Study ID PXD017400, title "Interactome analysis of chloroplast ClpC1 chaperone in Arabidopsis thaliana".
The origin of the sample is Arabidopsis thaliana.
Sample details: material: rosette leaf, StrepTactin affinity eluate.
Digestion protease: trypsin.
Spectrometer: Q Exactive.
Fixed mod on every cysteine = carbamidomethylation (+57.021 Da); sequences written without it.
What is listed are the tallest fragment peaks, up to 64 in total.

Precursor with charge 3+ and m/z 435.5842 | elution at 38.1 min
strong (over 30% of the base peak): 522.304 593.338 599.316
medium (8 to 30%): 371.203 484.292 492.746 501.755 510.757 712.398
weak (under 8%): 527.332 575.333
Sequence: RDVLDIASIFR - 99%
Molecular formula: C58H97N17O17
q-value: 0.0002
Order taken from the database: R1-V3, S8-R11
Annotated peaks: {"371.203": "b3", "484.292": "b4", "522.304": "y4", "575.333": "y5-H2O", "593.338": "y5", "599.316": "b5", "712.398": "b6"}